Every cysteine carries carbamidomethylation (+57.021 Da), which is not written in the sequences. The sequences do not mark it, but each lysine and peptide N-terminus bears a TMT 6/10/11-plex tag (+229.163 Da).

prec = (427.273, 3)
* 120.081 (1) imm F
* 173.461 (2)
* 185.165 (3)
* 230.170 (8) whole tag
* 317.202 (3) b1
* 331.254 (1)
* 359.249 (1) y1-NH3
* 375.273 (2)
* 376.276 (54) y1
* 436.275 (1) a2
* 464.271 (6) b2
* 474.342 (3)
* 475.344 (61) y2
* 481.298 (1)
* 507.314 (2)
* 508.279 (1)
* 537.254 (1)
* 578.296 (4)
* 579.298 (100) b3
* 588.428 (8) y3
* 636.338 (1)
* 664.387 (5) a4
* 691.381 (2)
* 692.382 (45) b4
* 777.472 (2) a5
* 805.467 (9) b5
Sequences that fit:
- SFDLLVK: very strong, 99%
Mods: only the fixed ones; Elemental formula: C55[13C]8H104N10[15N]2O15; Intensity explained: 93%; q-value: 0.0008; Taxon: Homo sapiens; Neutral mass: 1278.797 Da; Residues the ladder does not order: none

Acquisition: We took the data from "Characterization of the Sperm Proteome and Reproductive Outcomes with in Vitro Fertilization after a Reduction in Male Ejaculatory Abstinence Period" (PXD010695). Sample from Homo sapiens. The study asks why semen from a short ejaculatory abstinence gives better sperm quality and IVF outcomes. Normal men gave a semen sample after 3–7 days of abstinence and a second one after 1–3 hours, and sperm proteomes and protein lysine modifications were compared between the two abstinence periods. Conditions of this sample: material: sperm from semen; clinical group: normal. The digestion used trypsin. Fragmentation was carried out by HCD, with Orbitrap Fusion as the instrument.